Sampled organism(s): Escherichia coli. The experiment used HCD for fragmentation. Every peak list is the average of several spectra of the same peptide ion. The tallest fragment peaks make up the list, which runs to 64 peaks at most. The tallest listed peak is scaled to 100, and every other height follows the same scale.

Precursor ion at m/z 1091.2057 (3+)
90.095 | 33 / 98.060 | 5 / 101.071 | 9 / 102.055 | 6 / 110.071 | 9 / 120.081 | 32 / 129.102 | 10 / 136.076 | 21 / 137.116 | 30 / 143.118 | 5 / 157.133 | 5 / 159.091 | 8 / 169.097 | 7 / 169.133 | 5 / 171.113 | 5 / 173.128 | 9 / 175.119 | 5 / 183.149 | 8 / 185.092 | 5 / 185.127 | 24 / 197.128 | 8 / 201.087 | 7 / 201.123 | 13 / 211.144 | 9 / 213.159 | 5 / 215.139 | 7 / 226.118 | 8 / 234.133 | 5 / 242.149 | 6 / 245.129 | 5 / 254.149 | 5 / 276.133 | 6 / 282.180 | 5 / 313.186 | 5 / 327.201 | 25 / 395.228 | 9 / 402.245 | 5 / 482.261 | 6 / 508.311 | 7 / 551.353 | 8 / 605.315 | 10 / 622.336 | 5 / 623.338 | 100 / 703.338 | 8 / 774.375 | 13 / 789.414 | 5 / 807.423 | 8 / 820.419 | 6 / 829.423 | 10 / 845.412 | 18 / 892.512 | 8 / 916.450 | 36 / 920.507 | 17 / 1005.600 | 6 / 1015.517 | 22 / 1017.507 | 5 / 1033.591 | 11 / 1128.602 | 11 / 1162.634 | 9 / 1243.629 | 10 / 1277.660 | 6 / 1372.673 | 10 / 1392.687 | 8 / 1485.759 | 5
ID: RVEIDPSLLEDDKEM[Oxidation]LEDLVAAAFNDAAR[Label:13C(6)15N(4)]
Confidence: 0.90
Calculated monoisotopic mass: 3270.5954 Da
Matched intensity: 31%
Backbone bonds with an ion: 11 of 28
Protein match: Nucleoid-associated protein YbaB (ybaB, P0A8B5)
Position in protein: 54-82
Residues the ladder does not order: R1-M15, F24-D26
Labelled peaks:
90.095 | 33 [?] / 98.060 | 5 [?] / 101.071 | 9 [?] / 102.055 | 6 [imm. E] / 110.071 | 9 [?] / 120.081 | 32 [b2-NH3++] / 129.102 | 10 [?] / 136.076 | 21 [?] / 137.116 | 30 [?] / 143.118 | 5 [?] / 157.133 | 5 [?] / 159.091 | 8 [?] / 169.097 | 7 [?] / 169.133 | 5 [?] / 171.113 | 5 [?] / 173.128 | 9 [?] / 175.119 | 5 [?] / 183.149 | 8 [?] / 185.092 | 5 [?] / 185.127 | 24 [y1] / 197.128 | 8 [?] / 201.087 | 7 [?] / 201.123 | 13 [?] / 211.144 | 9 [?] / 213.159 | 5 [?] / 215.139 | 7 [?] / 226.118 | 8 [?] / 234.133 | 5 [?] / 242.149 | 6 [VAA internal] / 245.129 | 5 [?] / 254.149 | 5 [?] / 276.133 | 6 [?] / 282.180 | 5 [?] / 313.186 | 5 [VAAA internal] / 327.201 | 25 [y3] / 395.228 | 9 [?] / 402.245 | 5 [?] / 482.261 | 6 [?] / 508.311 | 7 [?] / 551.353 | 8 [?] / 605.315 | 10 [?] / 622.336 | 5 [?] / 623.338 | 100 [?] / 703.338 | 8 [y6] / 774.375 | 13 [y7] / 789.414 | 5 [?] / 807.423 | 8 [?] / 820.419 | 6 [?] / 829.423 | 10 [?] / 845.412 | 18 [y8] / 892.512 | 8 [?] / 916.450 | 36 [y9] / 920.507 | 17 [?] / 1005.600 | 6 [?] / 1015.517 | 22 [y10] / 1017.507 | 5 [?] / 1033.591 | 11 [?] / 1128.602 | 11 [y11] / 1162.634 | 9 [?] / 1243.629 | 10 [y12] / 1277.660 | 6 [?] / 1372.673 | 10 [y13] / 1392.687 | 8 [?] / 1485.759 | 5 [y14]